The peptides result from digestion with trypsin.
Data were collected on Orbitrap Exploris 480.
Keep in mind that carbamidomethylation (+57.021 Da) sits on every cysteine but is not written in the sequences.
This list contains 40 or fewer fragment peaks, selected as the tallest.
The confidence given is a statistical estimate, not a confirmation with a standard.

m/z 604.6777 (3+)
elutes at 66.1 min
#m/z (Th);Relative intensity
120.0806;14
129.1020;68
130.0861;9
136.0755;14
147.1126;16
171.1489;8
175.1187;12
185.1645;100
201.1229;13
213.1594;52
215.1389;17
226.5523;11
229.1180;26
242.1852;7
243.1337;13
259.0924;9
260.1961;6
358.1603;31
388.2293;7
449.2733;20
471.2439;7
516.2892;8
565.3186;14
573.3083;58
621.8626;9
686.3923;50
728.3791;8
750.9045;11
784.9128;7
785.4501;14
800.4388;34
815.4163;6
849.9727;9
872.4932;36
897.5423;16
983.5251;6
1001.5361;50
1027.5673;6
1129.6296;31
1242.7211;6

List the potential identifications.
IVVEEIKESVLGQNVR
Chance of being right: 99%
Close rivals: none

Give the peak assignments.
a2 (185.16) | y5 (573.31) | b2 (213.16) | y6 (686.39) | y9 (1001.54) | y8 (872.49) | y14^2+ (800.44) | int. VEE (358.16) | y10 (1129.63) | int. VE (229.12) | int. EI-CO (215.14) | y10^2+ (565.32) | int. EI (243.13) | int. VE-CO (201.12) | y1 (175.12) | y13^2+ (750.90) | int. EE (259.09) | y11^2+ (621.86) | y15^2+ (849.97) | y4 (516.29) | int. VEEI (471.24) | y3 (388.23) | int. IK (242.19) | y9-H2O (983.53) | y11 (1242.72) | b9 (1027.57)

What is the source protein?
Rqc2 homolog RqcH (rqcH, H9UBP6), residues 10 to 25.

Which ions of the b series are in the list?
b2 and b9.